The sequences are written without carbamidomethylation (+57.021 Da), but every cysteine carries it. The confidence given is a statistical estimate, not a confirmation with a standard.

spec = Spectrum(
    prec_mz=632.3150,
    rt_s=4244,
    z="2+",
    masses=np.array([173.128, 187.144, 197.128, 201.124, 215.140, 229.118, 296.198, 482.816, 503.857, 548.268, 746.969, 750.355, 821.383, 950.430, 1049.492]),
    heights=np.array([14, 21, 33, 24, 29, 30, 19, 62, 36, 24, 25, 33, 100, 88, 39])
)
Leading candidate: ITVEAMATQGDK
Probability: 90%
Calculated monoisotopic mass: 1262.6177 Da | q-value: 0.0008
Fragment ions: y5 (548.268); y7 +MA (750.355); y8 +A (821.383); y9 +E (950.430); y10 +V (1049.492); b2 +IT (215.140); b2-H2O (197.128); b3-H2O (296.198); a2 (187.144); int TV-CO (173.128); int TV (201.124); int VE (229.118)

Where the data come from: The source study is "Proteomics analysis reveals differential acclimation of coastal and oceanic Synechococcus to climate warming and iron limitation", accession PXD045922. Sample details: organism: Synechococcus sp; material: cells; medium: Aquil synthetic seawater. The proteins were cleaved with trypsin. These spectra were measured on Q Exactive.